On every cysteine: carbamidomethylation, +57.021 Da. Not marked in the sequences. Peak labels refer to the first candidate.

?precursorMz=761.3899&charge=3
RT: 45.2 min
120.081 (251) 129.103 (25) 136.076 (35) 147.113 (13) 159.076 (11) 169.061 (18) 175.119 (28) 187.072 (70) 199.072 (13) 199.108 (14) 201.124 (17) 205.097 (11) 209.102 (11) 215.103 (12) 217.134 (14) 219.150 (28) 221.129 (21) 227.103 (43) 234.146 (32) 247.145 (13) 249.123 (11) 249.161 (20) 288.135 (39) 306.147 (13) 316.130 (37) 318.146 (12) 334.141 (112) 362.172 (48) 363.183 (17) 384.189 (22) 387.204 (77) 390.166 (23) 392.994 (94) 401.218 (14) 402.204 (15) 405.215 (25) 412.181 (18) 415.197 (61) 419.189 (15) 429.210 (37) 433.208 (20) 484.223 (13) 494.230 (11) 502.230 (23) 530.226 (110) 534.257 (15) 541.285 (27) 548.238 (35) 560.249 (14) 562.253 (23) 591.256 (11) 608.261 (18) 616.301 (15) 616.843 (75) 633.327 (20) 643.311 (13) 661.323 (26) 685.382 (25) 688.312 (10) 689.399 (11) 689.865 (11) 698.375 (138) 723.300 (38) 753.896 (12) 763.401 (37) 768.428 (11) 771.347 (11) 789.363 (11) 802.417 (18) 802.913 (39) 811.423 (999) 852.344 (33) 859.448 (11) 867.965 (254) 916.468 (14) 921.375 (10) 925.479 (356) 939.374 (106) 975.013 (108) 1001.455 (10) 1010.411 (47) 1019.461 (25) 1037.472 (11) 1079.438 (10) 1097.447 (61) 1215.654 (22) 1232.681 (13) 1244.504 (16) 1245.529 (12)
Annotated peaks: 175.119 = y1 +R, 1232.681 = y11, 616.843 = y11++, 698.375 = y12++ +Y, 811.423 = y14++ +PE, 867.965 = y15++ +L, 925.479 = y16++ +D, 975.013 = y17++ +V, 187.072 = b2 +EG, 334.141 = b3 +F, 433.208 = b4 +V, 548.238 = b5 +D, 661.323 = b6 +L, 401.218 = y7-NH3++, 1215.654 = y11-NH3, 689.865 = y12-NH3++, 753.896 = y13-H2O++, 802.417 = y14-H2O++, 802.913 = y14-NH3++, 859.448 = y15-NH3++, 916.468 = y16-H2O++, 169.061 = b2-H2O, 316.130 = b3-H2O, 415.197 = b4-H2O, 530.226 = b5-H2O, 643.311 = b6-H2O, 159.076 = a2, 306.147 = a3, 405.215 = a4, 633.327 = a6, 199.108 = int PE-CO, 205.097 = int GF, 215.103 = int VD, 219.150 = int FV-CO, 227.103 = int PE, 247.145 = int FV, 362.172 = int FVD, 390.166 = int PEY, 120.081 = Imm-F, 136.076 = Imm-Y
Top hit: EGFVDLPEYPFGLESRVATR 90%
Modifications: none; Elemental formula: C104H156N26O32; Theoretical neutral mass: 2281.1379 Da; Explained intensity: 73%; Cleavages seen: 8 of 19; Taxon: Homo sapiens
Probable second peptide in the scan: AGSNVMQTFTFSASEDNMESK, 3+, precursor 761.00. Ions: 147.113 = y1, 234.146 = y2, 429.210 = b5, 494.230 = y4, 560.249 = b6, 688.312 = b7, 723.300 = y6, 789.363 = b8, 852.344 = y7, 939.374 = y8, 1010.411 = y9, 1037.472 = b10, 1097.447 = y10

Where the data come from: The sample comes from Homo sapiens. Protease used: trypsin. Dissociation method: HCD.